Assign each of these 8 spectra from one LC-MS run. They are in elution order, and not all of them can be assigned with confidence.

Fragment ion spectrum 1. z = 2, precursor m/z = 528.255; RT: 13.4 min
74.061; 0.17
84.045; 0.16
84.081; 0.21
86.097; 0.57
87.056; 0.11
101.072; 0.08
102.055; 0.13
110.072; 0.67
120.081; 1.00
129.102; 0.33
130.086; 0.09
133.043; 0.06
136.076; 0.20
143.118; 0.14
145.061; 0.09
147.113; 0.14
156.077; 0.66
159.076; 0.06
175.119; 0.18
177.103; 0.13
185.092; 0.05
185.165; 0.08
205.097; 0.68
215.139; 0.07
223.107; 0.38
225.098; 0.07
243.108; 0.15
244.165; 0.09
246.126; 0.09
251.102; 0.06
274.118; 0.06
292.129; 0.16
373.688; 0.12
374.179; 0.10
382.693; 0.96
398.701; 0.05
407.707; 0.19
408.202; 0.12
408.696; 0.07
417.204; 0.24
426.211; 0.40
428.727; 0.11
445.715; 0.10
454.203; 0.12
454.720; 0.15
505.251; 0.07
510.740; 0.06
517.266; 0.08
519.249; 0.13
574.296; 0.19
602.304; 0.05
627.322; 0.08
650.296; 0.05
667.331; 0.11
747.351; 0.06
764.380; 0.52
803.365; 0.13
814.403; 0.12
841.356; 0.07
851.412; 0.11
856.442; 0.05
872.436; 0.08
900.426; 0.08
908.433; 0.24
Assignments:
y(1) +H 156.077
y(2) +S 243.108
y(4) +PN 454.203
y(6) +GR 667.331
y(7) +P 764.380
y(7)^2 382.693
y(8) +S 851.412
y(8)^2 426.211
y(9) +G 908.433
y(9)^2 454.720
b(2) +FG 205.097
b(3) +S 292.129
b(6) +PGR 602.304
b(9) +PNS 900.426
y(2)-H2O 225.098
y(6)-NH3 650.296
y(7)-NH3 747.351
y(7)-H2O^2 373.688
y(7)-NH3^2 374.179
y(8)-H2O^2 417.204
y(9)-H2O^2 445.715
b(3)-H2O 274.118
a(2) 177.103
a(9) 872.436
precursor-H2O^2 519.249
int GS 145.061
int SP 185.092
imm(N) 87.056
imm(H) 110.072
imm(F) 120.081
Proposed sequence: FGSPGRPNSH, probability 99%
Formula: C45H66N16O14
Matched intensity: 61%
Bond coverage: 7 of 9
Specificity: one end was not made by the enzyme

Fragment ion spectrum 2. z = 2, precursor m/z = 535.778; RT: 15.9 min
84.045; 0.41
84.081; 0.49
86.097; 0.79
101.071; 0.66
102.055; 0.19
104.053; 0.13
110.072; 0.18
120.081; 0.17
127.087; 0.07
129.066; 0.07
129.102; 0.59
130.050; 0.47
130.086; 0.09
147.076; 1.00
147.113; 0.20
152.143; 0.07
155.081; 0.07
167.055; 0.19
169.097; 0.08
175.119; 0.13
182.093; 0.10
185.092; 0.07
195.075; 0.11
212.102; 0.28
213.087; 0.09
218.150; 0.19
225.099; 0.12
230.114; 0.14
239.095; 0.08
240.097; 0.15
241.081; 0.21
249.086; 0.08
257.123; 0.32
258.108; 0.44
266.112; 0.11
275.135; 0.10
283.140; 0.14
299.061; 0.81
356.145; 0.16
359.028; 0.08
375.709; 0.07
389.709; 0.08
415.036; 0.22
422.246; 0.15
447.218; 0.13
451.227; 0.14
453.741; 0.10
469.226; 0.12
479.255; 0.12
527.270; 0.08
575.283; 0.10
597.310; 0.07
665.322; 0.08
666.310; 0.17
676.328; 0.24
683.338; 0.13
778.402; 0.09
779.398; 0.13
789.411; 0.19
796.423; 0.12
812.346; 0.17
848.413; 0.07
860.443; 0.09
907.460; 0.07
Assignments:
y(1) +Q 147.076
y(2) +Q 275.135
b(6) 683.338
b(7) +I 796.423
y(1)-H2O 129.066
y(1)-NH3 130.050
y(2)-H2O 257.123
y(2)-NH3 258.108
b(2)-H2O 182.093
b(6)-H2O 665.322
b(6)-NH3 666.310
b(7)-H2O 778.402
b(7)-NH3 779.398
b(7)-H2O^2 389.709
b(8)-NH3 907.460
b(8)-H2O^2 453.741
a(1) 101.071
precursor-NH3^2 527.270
int PEE 356.145
int PEEI 469.226
imm(E-H2O) 84.045
imm(K-NH3) 84.081
imm(L/I) 86.097
imm(E) 102.055
Proposed sequence: QAKPEEIQQ, probability 65%

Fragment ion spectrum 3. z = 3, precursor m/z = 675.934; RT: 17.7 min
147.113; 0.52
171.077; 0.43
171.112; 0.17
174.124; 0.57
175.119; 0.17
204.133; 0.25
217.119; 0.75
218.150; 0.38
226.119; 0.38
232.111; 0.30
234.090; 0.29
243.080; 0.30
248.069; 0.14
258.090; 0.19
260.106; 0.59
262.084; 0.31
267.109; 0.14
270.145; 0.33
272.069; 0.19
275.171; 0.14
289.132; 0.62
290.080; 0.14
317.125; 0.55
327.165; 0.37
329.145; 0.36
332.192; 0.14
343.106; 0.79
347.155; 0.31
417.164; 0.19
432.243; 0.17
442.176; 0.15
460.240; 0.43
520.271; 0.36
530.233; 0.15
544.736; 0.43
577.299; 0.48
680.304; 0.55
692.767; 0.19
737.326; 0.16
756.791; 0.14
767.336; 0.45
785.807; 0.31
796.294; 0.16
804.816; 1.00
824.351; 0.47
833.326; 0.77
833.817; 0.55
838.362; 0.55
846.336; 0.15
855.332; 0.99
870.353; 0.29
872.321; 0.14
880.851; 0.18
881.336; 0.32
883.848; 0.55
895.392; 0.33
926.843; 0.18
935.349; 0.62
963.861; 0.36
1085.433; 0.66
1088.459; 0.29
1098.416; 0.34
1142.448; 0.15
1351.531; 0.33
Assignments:
y(1) +K 147.113
y(2) +A 218.150
y(3) +N 332.192
y(5) +ST 520.271
y(6) +C[+57.0215] 680.304
y(7) +S 767.336
y(8) +A 838.362
y(10) +SC[+57.0215] 1085.433
y(14)^2 833.326
y(15)^2 +T 883.848
y(16)^2 +C[+57.0215] 963.861
b(2) +VC[+57.0215] 260.106
a(2) 232.111
Proposed sequence: VC[+57.0215]TPC[+57.0215]H[+57.0215]ESC[+57.0215]ASC[+57.0215]STNAK, probability 35%; else VC[+57.0215]TPC[+57.0215]HE[+57.0215]SC[+57.0215]ASC[+57.0215]STNAK, probability 15%; else [+57.0215]-VC[+57.0215]TPC[+57.0215]HESC[+57.0215]ASC[+57.0215]STNAK, probability 10%

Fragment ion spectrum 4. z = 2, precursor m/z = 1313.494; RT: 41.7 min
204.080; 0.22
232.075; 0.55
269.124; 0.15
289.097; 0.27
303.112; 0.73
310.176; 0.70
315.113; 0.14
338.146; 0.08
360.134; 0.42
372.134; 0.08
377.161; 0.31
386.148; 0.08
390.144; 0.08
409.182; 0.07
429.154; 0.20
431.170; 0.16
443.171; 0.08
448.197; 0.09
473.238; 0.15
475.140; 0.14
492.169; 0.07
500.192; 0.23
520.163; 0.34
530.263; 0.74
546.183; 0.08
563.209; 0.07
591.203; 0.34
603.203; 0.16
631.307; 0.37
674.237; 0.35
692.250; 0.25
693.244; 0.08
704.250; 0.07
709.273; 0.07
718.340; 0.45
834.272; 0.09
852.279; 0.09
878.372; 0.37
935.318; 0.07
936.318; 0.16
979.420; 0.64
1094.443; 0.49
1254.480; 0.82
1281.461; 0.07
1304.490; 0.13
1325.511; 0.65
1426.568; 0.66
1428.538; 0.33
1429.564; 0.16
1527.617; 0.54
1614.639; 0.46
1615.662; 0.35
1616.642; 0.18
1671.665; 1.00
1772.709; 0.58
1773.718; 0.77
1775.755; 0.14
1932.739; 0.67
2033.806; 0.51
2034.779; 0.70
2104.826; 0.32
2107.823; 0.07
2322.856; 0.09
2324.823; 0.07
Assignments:
y(2) +YK 310.176
y(3) +Y 473.238
y(4) +G 530.263
y(5) +T 631.307
y(6) +S 718.340
y(7) +C[+57.0215] 878.372
y(8) +T 979.420
y(9) +D 1094.443
y(10) +C[+57.0215] 1254.480
y(11) +A 1325.511
y(12) +T 1426.568
y(13) +T 1527.617
y(14) +S 1614.639
y(15) +G 1671.665
y(16) +T 1772.709
y(17) +C[+57.0215] 1932.739
y(18) +T 2033.806
y(19) +A 2104.826
b(2) +C[+57.0215]A 232.075
b(3) +A 303.112
b(4) +G 360.134
b(5) +C[+57.0215] 520.163
b(6) +A 591.203
b(7) +T 692.250
b(8) +C[+57.0215] 852.279
b(7)-H2O 674.237
b(8)-H2O 834.272
b(9)-H2O 935.318
b(13)-H2O 1281.461
a(2) 204.080
a(5) 492.169
a(6) 563.209
int AGC[+57.0215] 289.097
int GC[+57.0215]AT 390.144
b(9)-H2O isotope 936.318
y(16) isotope 1773.718
Proposed sequence: C[+57.0215]AAGC[+57.0215]ATC[+57.0215]TGSTTAC[+57.0215]DTC[+57.0215]STGYYK picked at isotope +2, probability 99%
Formula: C101H158N30O42S5
Matched intensity: 77%
Bond coverage: 21 of 23

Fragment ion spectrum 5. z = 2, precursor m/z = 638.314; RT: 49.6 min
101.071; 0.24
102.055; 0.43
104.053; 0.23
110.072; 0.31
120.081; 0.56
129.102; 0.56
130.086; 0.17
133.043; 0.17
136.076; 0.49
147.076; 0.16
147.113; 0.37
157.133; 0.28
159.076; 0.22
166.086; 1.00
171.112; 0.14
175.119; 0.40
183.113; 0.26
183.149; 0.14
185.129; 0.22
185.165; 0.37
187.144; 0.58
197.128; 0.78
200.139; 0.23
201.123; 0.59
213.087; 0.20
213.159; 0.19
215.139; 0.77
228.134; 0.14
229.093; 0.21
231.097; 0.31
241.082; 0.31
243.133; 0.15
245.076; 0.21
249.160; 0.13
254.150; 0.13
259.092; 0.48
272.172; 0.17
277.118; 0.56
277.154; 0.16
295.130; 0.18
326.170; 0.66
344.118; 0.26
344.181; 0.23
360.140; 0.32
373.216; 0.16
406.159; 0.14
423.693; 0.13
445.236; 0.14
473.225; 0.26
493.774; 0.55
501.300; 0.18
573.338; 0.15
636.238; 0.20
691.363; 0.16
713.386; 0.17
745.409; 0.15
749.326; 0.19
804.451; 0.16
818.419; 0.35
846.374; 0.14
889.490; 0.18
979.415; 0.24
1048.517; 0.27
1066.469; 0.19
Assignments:
y(1) +R 175.119
y(2) +P 272.172
y(3) +T 373.216
y(5) +SI 573.338
y(7) +NM 818.419
b(2) +NN 229.093
b(3) +D 344.118
y(6)-NH3^2 344.181
imm(M) 104.053
Proposed sequence: NNDINMSITPR picked at isotope +1, probability 80%

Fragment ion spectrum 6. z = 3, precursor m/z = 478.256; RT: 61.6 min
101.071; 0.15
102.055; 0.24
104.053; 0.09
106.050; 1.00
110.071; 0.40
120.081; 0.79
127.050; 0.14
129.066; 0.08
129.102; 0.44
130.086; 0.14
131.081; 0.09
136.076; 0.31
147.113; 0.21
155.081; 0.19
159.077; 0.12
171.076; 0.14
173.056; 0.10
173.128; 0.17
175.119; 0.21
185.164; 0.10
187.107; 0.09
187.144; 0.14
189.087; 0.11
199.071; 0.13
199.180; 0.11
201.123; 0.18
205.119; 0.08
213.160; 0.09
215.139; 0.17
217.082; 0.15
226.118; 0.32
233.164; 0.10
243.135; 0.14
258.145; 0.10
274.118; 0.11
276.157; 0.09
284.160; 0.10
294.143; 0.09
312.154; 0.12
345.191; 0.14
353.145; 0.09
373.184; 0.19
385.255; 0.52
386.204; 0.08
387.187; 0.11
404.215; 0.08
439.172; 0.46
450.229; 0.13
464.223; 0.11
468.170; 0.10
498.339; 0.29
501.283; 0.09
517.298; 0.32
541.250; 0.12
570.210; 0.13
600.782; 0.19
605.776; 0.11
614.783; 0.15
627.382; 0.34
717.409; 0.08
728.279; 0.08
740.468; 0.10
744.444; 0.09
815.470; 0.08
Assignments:
y(1) +K 147.113
b(2) +AS 159.077
y(1)-H2O 129.102
y(1)-NH3 130.086
y(4)-H2O 450.229
y(7)-H2O^2 386.204
a(2) 131.081
imm(E) 102.055
imm(H) 110.071
imm(Y) 136.076
Proposed sequence: ASELIEHAIASYK picked at isotope +1, probability 15%; else KTHVTQHVPEEK, probability 15%

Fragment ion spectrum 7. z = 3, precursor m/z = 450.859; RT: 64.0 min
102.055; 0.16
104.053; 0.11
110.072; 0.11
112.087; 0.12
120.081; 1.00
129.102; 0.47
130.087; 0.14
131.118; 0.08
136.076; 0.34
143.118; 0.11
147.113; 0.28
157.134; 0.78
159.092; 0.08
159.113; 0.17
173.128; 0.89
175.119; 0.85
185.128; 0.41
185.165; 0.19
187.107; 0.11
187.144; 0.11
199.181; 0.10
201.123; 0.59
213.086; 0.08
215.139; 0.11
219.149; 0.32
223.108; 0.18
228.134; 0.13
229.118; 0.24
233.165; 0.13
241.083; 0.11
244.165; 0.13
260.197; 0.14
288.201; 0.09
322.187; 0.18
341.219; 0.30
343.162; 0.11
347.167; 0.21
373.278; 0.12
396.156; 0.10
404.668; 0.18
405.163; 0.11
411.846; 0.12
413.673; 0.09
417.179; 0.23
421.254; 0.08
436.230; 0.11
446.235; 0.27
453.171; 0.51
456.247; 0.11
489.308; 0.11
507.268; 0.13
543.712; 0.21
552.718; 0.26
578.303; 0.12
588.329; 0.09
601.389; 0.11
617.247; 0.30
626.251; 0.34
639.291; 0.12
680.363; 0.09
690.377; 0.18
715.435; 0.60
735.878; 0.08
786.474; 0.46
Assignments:
y(1) +R 175.119
y(3) +GD 347.167
y(4) +V 446.235
y(7)^2 +NID[+37.9469] 413.673
y(9)^2 +YD 552.718
y(10)^2 +F 626.251
y(7)-H2O^2 404.668
y(9)-H2O^2 543.712
y(10)-H2O^2 617.247
a(2) 219.149
int DNI 343.162
imm(R-NH3) 112.087
imm(F) 120.081
imm(Y) 136.076
Proposed sequence: VFYDNIDVGDR with a calcium ion in place of two protons (+37.947 Da); the site is not settled, probability 45%; else VFYDNLDVGDR with a calcium ion in place of two protons (+37.947 Da) (unlocalised), probability 45%

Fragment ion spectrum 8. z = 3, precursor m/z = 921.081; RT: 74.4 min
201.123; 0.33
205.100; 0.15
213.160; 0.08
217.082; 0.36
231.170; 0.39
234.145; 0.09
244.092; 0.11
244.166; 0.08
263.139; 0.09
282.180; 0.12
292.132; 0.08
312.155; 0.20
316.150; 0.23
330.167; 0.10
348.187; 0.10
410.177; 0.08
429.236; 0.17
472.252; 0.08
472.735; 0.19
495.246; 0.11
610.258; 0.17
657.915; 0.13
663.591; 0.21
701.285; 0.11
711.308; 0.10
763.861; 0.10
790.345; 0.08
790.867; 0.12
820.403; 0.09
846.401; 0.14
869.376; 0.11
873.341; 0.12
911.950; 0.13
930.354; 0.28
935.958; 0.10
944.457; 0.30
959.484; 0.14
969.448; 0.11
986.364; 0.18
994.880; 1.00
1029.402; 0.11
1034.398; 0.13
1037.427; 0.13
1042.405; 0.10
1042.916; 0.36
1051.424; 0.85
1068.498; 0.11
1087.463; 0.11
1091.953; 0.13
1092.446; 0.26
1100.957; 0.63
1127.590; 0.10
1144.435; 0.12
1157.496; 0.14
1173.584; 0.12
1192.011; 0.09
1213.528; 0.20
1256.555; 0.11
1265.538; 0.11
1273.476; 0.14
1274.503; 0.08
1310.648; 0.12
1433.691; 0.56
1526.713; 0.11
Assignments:
y(2) +VI 231.170
b(6) 610.258
b(7) +T 711.308
b(9) +GT 869.376
b(10) +C[+57.0215] 1029.402
b(11) +D 1144.435
b(12) +E 1273.476
b(13)^2 +K 701.285
b(16)^2 +DDN 873.341
b(17)^2 +N 930.354
b(18)^2 +E 994.880
b(19)^2 +L 1051.424
b(20)^2 +V 1100.957
b(21)^2 +I 1157.496
b(23)^2 +SE 1265.538
y(2)-H2O 213.160
y(4)-H2O 429.236
b(18)-NH3^2 986.364
b(19)-NH3^2 1042.916
b(20)-H2O^2 1091.953
b(20)-NH3^2 1092.446
b(22)-H2O^2 1192.011
int IS 201.123
int DT 217.082
int QD 244.092
int ISE-H2O 312.155
int SEV 316.150
int ISE 330.167
Proposed sequence: GAHTQDTGTC[+57.0215]DEKDDNNELVISEVI picked at isotope +1, probability 99%
Formula: C111H178N32O48S
Matched intensity: 59%
Bond coverage: 14 of 24

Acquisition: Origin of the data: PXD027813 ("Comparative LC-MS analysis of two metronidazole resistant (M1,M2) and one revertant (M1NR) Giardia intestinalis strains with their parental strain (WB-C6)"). The sample originates from Giardia lamblia ATCC 50803. Experimental condition: material: trophozoite cells; medium: TYI-S-33; strain: WB-C6; genotype: parental, metronidazole sensitive. Peptides were produced with trypsin as the protease. Peptides were fragmented with HCD and the spectra were recorded on Q Exactive Plus.